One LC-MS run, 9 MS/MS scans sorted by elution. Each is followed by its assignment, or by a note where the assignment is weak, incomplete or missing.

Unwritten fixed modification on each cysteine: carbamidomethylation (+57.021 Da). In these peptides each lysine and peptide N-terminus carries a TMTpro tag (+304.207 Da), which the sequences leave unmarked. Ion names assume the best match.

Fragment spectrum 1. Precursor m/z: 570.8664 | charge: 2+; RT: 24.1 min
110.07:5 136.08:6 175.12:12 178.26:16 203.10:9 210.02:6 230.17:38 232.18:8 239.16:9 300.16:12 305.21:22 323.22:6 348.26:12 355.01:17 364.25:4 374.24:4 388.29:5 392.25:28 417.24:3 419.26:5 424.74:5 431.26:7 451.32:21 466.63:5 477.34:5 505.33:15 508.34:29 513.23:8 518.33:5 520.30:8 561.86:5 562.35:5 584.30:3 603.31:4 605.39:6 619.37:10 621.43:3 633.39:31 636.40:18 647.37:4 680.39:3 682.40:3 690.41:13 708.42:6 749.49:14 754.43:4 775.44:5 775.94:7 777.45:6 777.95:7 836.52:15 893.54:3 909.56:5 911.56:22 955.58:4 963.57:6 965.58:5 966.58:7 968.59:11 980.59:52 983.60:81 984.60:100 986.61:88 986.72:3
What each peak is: none
Best hit: no peptide assigned

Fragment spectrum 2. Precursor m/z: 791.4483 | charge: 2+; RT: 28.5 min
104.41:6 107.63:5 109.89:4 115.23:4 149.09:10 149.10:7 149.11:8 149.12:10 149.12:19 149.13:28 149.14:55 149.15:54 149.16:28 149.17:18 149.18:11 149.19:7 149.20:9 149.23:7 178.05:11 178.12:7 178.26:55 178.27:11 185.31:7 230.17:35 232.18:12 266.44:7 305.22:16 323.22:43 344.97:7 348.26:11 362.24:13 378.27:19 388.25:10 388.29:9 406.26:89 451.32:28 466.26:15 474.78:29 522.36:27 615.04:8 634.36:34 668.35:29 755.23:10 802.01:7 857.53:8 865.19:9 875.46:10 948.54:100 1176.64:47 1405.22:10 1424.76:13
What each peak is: y1 +K 451.32, y2 +A 522.36, y7 948.54, y7 2+ 474.78, y9 +PM 1176.64, b1 +T 406.26, b3 +PM 634.36, b6 +PGS 875.46, y7-NH3 2+ 466.26, a1 378.27, intact tag 305.22
Best hit: TPMPGSGQAK - moderate

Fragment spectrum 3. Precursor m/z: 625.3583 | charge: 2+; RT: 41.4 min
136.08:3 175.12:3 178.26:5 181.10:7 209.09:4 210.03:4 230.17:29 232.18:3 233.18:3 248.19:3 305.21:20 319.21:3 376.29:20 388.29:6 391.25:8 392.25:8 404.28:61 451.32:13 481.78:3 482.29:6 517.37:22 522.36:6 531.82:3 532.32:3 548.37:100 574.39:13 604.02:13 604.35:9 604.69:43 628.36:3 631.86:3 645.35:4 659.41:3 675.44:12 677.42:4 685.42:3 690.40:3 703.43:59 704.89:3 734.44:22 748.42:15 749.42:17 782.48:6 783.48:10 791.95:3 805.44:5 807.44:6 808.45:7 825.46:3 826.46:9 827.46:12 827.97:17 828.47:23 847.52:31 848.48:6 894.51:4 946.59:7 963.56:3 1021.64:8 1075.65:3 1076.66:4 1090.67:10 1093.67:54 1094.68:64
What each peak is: y1 +R 175.12, b1 +V 404.28, b4 +TGW 748.42, b5 +G 805.44, a1 376.29, intact tag 305.21
Best hit: VTGWGNRR - very weak

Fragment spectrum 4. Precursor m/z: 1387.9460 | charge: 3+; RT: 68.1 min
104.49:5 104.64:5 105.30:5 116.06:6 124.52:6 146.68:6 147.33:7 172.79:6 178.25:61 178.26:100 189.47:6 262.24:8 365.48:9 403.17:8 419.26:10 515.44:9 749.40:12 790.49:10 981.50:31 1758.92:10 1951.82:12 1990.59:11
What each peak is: none
Best hit: none found

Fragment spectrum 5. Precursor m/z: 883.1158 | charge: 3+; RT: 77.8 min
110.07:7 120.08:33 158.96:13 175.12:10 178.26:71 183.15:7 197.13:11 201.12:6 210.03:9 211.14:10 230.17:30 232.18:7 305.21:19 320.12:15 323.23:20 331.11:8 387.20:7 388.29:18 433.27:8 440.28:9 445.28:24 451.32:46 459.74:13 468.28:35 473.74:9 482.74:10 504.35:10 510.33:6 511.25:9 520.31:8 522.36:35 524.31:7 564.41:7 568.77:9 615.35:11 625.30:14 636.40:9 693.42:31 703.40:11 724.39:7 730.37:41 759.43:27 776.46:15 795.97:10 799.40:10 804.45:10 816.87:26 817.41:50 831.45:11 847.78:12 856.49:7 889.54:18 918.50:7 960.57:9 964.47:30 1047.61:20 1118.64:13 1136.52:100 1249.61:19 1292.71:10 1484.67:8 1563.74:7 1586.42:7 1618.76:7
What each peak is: none
Best hit: no peptide assigned

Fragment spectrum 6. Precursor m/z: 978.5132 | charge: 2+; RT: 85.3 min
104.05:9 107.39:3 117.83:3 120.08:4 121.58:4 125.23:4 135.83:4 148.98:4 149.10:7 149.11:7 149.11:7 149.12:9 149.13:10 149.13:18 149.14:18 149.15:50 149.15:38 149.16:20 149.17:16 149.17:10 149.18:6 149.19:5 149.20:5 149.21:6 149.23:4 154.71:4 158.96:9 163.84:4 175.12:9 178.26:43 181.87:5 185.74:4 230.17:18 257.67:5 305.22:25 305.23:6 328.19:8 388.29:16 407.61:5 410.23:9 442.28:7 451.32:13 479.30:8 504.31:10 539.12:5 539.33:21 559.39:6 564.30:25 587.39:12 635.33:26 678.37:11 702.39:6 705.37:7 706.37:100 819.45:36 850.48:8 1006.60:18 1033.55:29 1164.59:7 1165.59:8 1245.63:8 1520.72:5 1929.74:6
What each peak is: none
Best hit: none found

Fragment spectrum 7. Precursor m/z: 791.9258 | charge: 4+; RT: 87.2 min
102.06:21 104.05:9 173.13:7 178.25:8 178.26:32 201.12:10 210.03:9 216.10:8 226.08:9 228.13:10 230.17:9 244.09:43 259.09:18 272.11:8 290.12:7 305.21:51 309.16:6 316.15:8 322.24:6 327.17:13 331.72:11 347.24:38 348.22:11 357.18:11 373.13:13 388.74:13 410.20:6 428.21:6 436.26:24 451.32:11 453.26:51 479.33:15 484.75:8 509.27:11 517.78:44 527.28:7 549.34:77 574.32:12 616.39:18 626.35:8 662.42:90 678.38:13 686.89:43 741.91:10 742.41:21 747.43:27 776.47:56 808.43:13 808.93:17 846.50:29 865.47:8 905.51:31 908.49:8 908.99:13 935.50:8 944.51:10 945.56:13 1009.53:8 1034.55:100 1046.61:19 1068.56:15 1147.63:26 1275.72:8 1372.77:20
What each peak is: none
Best hit: no confident match

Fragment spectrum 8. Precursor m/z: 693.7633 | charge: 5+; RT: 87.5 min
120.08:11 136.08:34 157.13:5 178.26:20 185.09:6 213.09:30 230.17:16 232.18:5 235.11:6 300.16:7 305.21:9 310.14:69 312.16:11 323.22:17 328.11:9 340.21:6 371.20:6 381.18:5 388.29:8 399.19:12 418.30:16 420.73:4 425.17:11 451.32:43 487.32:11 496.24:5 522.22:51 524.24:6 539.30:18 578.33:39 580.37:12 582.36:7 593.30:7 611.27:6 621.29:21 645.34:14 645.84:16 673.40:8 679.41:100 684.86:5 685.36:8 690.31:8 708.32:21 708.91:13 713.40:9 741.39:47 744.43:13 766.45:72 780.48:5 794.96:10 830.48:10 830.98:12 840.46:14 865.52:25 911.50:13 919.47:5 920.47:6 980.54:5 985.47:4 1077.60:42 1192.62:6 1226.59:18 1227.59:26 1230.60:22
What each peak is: none
Best hit: no confident match

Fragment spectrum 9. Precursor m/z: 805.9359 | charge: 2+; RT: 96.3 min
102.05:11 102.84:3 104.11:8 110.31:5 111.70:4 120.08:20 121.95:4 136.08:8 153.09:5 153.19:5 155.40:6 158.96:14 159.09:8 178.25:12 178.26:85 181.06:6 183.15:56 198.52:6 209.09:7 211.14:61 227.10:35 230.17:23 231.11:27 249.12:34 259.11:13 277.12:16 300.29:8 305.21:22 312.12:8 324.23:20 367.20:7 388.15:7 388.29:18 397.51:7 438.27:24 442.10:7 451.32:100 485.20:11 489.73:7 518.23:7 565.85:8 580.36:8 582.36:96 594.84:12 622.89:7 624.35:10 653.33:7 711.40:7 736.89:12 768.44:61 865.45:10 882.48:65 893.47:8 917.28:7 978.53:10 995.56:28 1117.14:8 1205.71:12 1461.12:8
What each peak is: none
Best hit: unknown

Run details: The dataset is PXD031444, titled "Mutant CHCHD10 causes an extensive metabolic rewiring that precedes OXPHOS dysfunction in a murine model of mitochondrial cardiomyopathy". The sample was sourced from Mus musculus. Protease used: trypsin. MS instrument: Orbitrap Fusion Lumos | fragmentation: HCD.